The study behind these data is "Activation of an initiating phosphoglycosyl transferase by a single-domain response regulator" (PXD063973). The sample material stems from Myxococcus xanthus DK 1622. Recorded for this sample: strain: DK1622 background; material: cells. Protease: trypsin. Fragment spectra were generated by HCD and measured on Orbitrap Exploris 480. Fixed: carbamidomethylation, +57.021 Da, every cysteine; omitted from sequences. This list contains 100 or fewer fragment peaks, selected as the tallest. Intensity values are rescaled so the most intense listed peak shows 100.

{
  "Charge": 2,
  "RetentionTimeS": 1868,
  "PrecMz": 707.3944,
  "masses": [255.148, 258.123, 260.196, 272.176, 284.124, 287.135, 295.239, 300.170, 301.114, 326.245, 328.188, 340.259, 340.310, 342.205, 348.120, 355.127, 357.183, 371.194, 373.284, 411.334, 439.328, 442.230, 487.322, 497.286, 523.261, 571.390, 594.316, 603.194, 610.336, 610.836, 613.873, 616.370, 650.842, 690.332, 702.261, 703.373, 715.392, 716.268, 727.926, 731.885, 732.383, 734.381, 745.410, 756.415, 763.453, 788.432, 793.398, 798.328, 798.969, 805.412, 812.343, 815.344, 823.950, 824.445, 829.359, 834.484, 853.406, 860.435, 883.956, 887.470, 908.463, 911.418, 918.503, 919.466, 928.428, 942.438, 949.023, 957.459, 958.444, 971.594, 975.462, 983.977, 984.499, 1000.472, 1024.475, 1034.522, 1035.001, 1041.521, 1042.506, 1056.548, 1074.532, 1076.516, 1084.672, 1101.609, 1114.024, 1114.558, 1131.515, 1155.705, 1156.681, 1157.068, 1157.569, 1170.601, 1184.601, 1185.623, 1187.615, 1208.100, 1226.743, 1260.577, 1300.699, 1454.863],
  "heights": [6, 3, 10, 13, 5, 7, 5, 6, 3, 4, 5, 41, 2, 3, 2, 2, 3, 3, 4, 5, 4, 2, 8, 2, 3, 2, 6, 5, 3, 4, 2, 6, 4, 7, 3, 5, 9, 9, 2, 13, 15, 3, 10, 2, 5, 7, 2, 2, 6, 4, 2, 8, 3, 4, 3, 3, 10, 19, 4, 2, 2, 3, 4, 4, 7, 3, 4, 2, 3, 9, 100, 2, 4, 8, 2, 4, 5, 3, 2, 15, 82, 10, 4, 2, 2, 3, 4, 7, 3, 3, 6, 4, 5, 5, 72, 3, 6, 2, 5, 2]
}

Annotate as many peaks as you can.
y2: 260.196
y3: 373.284
y4: 487.322
y5: 616.370
y6: 745.410
y7: 860.435
y8: 975.462
y9: 1074.532
y10: 1187.615
y10++: 594.316
y11: 1300.699
b3: 340.259
b4: 439.328
y8-H2O: 957.459
y8-NH3: 958.444
b9-NH3: 1024.475
a4: 411.334
internal LLV: 326.245
internal LVD: 328.188

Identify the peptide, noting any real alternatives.
LLLVDDEENILK
Assignment confidence: almost certain, 99%

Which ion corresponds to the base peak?
The peak at m/z 975.462 is assigned to y8, which represents the last 8 residues (DDEENILK), charge 1+.

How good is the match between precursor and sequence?
Calculation gives m/z 707.3954, hence an error of -1.4 ppm.

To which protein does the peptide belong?
histidine kinase (hsfB, Q1D1F8), residues 20 to 31.

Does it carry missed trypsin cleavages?
None.